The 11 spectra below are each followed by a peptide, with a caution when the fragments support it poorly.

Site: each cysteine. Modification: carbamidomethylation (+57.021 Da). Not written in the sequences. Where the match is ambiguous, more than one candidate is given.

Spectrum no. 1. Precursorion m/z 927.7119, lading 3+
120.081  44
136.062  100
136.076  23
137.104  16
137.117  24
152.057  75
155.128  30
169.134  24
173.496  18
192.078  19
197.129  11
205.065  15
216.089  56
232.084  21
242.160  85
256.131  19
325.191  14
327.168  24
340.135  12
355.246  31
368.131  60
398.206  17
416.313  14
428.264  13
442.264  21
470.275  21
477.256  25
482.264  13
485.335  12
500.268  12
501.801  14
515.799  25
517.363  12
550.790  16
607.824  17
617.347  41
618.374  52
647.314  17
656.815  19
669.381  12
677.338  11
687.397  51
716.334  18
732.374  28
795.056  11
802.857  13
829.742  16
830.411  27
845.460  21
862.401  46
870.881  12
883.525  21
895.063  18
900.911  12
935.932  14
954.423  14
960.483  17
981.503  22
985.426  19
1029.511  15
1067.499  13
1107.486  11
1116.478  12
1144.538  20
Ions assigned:
  242.160 y2
  618.374 b5
  687.397 b6-H3PO4
  120.081 imm(F)
  617.347 y5
  355.246 y3
  155.128 y1
  732.374 y6
  515.799 b9-H3PO4++
  137.117 y1-H2O
  981.503 b8
  845.460 y7
  442.264 b8-H3PO4++
  883.525 b8-H3PO4
  470.275 y4
  1144.538 y10-H3PO4
  656.815 b11-H3PO4++
  895.063 p-H3PO4+++
  960.483 y8
  1029.511 y9-H3PO4
  416.313 int(LR(+10)K(+8))
  482.264 b4
Candidates, best first:
1. SDLR(+10)K(+8)S(ph)PVFS(ph)DEDS(ph)DLDFDISK(+8) 98%
Theoretical neutral mass: 2780.1119 Da
Precursor mass error: +0.7 ppm
Residues the ladder does not order: S1-R4, S6-V8, F9-S14

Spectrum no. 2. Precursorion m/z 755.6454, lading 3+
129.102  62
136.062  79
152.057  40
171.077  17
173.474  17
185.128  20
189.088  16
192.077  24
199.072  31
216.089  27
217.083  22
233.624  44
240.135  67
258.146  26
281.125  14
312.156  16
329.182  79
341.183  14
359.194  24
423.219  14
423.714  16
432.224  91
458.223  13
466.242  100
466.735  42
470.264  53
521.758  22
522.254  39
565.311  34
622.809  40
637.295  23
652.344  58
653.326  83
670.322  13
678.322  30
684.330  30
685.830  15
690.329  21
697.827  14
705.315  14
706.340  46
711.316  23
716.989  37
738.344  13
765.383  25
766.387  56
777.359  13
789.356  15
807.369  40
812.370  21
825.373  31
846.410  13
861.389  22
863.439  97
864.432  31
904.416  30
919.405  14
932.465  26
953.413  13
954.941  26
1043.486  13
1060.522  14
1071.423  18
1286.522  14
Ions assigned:
  466.242 y4
  863.439 y8
  432.224 y8++
  329.182 y3
  652.344 y6
  766.387 y7
  233.624 y4++
  466.735 y9-H3PO4++
  622.809 y12-H3PO4++
  565.311 y5
  864.432 y8 M+1
  199.072 b2-H2O
  825.373 b8-H3PO4
  932.465 y9-H3PO4
  637.295 b6-H2O
  217.083 b2
  185.128 y1
  312.156 b3-H2O
  423.714 y8-NH3++
  189.088 a2
  423.219 y8-H2O++
  919.405 y17-H3PO4++
  1060.522 y10-H3PO4
  738.344 b7-H2O
  846.410 y8-NH3
Candidates, best first:
1. ESLSTHTS(ph)PSQS(ph)PNSVHGSR(+10) 60%
2. ESLS(ph)THTSPSQS(ph)PNSVHGSR(+10) 20%
3. ESLST(ph)HTSPSQS(ph)PNSVHGSR(+10) 15%
4. ESLSTHT(ph)SPSQS(ph)PNSVHGSR(+10) 5%

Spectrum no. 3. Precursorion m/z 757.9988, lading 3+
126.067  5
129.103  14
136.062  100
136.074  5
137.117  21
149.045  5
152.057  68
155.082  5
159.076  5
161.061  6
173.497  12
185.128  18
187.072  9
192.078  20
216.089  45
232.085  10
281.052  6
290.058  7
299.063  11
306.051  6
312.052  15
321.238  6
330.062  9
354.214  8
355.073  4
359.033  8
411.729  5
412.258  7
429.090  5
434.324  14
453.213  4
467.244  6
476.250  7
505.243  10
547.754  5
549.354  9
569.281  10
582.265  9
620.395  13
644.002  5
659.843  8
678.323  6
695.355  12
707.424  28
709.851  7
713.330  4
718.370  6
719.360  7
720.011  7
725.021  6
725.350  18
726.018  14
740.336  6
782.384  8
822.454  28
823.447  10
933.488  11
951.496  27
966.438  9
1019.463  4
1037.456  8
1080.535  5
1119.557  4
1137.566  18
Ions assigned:
  707.424 y6
  822.454 y7
  951.496 y8
  185.128 y1
  1137.566 y10
  725.350 p-H3PO4+++
  434.324 y3
  620.395 y5
  695.355 b6
  933.488 y8-H2O
  569.281 y10++
  823.447 y7 M+1
  549.354 y4
  582.265 b5
  966.438 b9-H3PO4
  354.214 y6++
  1037.456 b10-H3PO4
  782.384 b7
  476.250 y8++
  678.323 b6-NH3
  467.244 y8-H2O++
  740.336 y14-H3PO4++
  321.238 y2
  547.754 b11-H3PO4++
  411.729 y7++
  1080.535 y9
  1019.463 y19-H3PO4++
  453.213 b4
  1119.557 y10-H2O
Candidates, best first:
1. K(+8)DSNELSDS(ph)AGEEDSADLK(+8)R(+10) 75%
2. K(+8)DSNELS(ph)DSAGEEDSADLK(+8)R(+10) 25%

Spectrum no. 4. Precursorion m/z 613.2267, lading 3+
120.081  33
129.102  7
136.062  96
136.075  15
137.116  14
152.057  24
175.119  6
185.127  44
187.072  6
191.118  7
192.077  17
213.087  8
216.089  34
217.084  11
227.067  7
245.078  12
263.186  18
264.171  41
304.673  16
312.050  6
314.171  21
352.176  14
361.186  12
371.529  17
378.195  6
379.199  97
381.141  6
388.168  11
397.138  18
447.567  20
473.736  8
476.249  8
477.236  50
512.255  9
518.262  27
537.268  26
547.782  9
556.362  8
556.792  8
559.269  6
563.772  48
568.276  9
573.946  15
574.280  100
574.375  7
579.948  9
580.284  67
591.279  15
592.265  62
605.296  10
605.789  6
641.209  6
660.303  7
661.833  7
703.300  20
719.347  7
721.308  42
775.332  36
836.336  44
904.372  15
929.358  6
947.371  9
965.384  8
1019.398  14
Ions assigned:
  379.199 b3
  592.265 y4
  477.236 y3
  836.336 y6
  185.127 y1
  721.308 y5
  264.171 b2
  775.332 b7-H3PO4
  314.171 y2
  703.300 y5-H2O
  904.372 b8-H3PO4
  591.279 b5
  136.075 imm(Y)
  1019.398 b9-H3PO4
  245.078 int(DE)
  361.186 b3-H2O
  217.084 int(DE-CO)
  388.168 b7-H3PO4++
  947.371 y7-H2O
  213.087 int(PD)
  476.249 b4
  965.384 y7
  660.303 b6-H3PO4
  227.067 int(DE-H2O)
Candidates, best first:
1. R(+10)PDPDS(ph)DEDEDYER(+10) 99%
Theoretical neutral mass: 1836.6590 Da
Precursor mass error: -0.4 ppm
Residues the ladder does not order: R1-P2, S6-D7

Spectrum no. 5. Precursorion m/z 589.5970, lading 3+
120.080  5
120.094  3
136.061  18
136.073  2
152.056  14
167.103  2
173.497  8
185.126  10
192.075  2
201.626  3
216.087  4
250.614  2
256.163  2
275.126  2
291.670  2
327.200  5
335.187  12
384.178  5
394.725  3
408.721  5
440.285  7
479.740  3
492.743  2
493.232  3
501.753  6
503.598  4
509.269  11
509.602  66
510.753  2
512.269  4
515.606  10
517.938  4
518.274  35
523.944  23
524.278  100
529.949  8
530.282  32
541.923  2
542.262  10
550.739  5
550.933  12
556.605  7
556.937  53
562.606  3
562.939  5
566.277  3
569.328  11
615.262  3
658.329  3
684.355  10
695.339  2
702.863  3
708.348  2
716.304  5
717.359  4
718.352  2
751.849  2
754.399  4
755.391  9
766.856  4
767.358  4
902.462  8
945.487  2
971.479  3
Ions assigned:
  556.937 p-H3PO4+++
  569.328 y5
  684.355 y6
  185.126 y1
  755.391 y7
  902.462 y8
  440.285 y4
  550.739 b9-H3PO4++
  120.080 imm(F)
  384.178 b6-H3PO4++
  327.200 y3
  201.626 b3-H3PO4++
  971.479 y9-H3PO4
  493.232 b8-H3PO4++
  615.262 b10-H3PO4++
  250.614 b3++
  751.849 y13-H3PO4++
  256.163 y2
Candidates, best first:
1. R(+10)S(ph)R(+10)PTS(ph)FADELAAR(+10) 90%
2. R(+10)S(ph)R(+10)PT(ph)SFADELAAR(+10) 5%
Theoretical neutral mass: 1765.7692 Da
Precursor mass error: -0.0 ppm
Residues the ladder does not order: R1-R3, P4-S6

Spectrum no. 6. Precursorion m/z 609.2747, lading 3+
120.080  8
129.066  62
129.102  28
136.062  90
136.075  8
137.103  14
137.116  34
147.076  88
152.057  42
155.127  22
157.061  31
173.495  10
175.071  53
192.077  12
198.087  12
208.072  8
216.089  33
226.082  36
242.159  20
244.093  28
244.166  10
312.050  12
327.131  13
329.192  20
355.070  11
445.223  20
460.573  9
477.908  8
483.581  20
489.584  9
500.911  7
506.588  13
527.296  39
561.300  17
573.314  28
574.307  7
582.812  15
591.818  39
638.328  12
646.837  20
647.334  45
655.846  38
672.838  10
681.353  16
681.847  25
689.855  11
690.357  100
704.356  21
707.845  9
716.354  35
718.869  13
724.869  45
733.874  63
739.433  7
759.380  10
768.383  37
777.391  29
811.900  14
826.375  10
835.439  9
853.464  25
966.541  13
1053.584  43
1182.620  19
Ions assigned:
  690.357 y12-H3PO4++
  147.076 a2
  733.874 y13-H3PO4++
  175.071 b2
  647.334 y11-NH3++
  1053.584 y9
  591.818 y10++
  527.296 y9++
  655.846 y11++
  137.116 y1-H2O
  157.061 b2-H2O
  777.391 y14-H3PO4++
  244.093 b3-H2O
  573.314 y5
  853.464 y7
  155.127 y1
  646.837 y11-H2O++
  329.192 y3
  242.159 y2
  1182.620 y10
  582.812 y10-H2O++
  966.541 y8
  826.375 y14++
  120.080 imm(F)
  574.307 y5 M+1
Candidates, best first:
1. SSSSS(ph)QESLNR(+10)PFSSK(+8) 90%
2. SSSS(ph)SQESLNR(+10)PFSSK(+8) 5%
Theoretical neutral mass: 1824.8010 Da
Precursor mass error: +0.7 ppm
Residues the ladder does not order: S3-S5, N10-R11, P12-F13

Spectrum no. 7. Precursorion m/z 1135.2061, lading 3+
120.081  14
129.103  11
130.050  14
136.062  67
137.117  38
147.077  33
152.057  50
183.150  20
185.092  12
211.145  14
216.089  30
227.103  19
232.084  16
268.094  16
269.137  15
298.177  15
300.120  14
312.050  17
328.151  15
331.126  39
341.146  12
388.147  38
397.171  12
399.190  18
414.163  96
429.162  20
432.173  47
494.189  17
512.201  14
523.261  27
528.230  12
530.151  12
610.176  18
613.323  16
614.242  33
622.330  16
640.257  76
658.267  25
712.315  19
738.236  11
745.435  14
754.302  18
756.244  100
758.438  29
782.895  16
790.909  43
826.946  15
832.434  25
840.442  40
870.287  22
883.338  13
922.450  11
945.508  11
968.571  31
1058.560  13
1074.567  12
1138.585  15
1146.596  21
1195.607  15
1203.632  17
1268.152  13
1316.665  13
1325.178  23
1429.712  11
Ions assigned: nothing assigned
Candidates, best first: unknown

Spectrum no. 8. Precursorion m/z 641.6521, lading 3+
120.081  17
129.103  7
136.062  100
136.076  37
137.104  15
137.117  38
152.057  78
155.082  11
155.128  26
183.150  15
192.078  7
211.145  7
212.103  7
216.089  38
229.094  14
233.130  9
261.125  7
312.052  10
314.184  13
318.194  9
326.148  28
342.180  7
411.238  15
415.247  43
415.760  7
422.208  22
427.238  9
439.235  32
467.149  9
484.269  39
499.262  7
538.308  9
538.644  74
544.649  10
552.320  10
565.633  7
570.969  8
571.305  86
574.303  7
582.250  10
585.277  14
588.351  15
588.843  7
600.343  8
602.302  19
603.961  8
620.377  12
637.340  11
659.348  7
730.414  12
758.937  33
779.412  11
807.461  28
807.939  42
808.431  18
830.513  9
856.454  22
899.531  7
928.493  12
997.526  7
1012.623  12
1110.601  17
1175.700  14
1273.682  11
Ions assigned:
  415.247 y3
  807.939 y14-H3PO4++
  484.269 y4-H3PO4
  137.117 y1-H2O
  136.076 imm(Y)
  439.235 b5
  326.148 int(PGGN)
  155.128 y1
  422.208 b5-NH3
  856.454 y15-H3PO4++
  602.302 int(PGGNIY)
  808.431 y14-H3PO4++ M+1
  1110.601 y9-H3PO4
  411.238 a5
  183.150 a2
  229.094 int(GGN)
  620.377 y5-H3PO4
  928.493 y7
  637.340 y10-H3PO4++
  779.412 y13-H3PO4++
  1273.682 y10-H3PO4
  552.320 b6
  582.250 y4
  830.513 y7-H3PO4
  318.194 y2
  603.961 y15+++
  499.262 y8-H3PO4++
  415.760 y7-H3PO4++
  997.526 y8-H3PO4
  342.180 int(GGNI)
  211.145 b2
  212.103 int(PGG)
Candidates, best first:
1. IPGGNIYIS(ph)PLK(+8)S(ph)PYK(+8) 99%
Theoretical neutral mass: 1921.9327 Da
Precursor mass error: +0.9 ppm
Residues the ladder does not order: G3-N5, Y7-S9, P10-K12

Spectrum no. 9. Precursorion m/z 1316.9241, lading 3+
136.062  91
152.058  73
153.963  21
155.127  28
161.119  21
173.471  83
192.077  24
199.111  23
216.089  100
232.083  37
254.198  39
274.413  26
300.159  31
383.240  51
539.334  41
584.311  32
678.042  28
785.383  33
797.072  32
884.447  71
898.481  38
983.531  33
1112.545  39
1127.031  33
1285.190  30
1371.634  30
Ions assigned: nothing assigned
Candidates, best first: no confident match

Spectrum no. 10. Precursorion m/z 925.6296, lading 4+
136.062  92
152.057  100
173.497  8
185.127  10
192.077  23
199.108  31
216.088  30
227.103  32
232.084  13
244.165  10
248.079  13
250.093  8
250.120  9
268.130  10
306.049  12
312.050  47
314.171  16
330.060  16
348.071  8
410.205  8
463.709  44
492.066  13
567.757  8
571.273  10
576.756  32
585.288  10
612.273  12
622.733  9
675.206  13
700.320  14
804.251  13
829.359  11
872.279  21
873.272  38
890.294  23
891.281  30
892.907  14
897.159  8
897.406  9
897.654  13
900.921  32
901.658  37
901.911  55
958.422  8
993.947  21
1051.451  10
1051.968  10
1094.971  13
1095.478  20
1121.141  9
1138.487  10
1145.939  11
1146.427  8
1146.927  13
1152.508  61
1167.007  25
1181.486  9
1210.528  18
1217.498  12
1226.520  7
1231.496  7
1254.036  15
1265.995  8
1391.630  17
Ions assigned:
  1152.508 y9
  463.709 y7++
  227.103 int(PE)
  900.921 y15++
  576.756 y9++
  199.108 int(PE-CO)
  891.281 b7-NH3
  1167.007 y21++
  890.294 b7-H2O
  993.947 y17++
  1095.478 b10-H3PO4
  1210.528 y22++
  1391.630 y12
  314.171 y2
  1254.036 y23++
  700.320 y5
  1146.927 b21-NH3++ M+1
  1094.971 y19++
  804.251 b6-NH3
  675.206 b5-NH3
  612.273 y10++
  829.359 y6
  1145.939 b21-H2O++
  185.127 y1
  1138.487 y20++
  1051.968 y18++ M+1
  1051.451 y18++
  571.273 y4
  1265.995 b24-NH3++
  958.422 y16++
  1146.427 b21-NH3++
  567.757 y9-H2O++
  410.205 int(DQR(+10))
Candidates, best first:
1. QR(+10)S(ph)DDESPSTSSGSSDADQR(+10)DPAAPEPEEQEER(+10) 75%
2. QR(+10)SDDES(ph)PSTSSGSSDADQR(+10)DPAAPEPEEQEER(+10) 20%

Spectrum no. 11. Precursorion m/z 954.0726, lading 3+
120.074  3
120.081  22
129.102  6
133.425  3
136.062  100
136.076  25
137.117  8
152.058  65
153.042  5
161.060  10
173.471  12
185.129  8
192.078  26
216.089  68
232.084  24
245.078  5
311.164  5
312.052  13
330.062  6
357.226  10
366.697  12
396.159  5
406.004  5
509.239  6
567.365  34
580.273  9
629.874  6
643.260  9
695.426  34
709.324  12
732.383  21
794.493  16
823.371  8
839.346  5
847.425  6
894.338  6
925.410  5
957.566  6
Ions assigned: nothing assigned
Candidates, best first: not identified

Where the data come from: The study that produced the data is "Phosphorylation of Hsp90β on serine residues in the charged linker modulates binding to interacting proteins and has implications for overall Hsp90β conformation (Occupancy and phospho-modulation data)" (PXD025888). Organism: Homo sapiens. The peptides were measured on Orbitrap Fusion.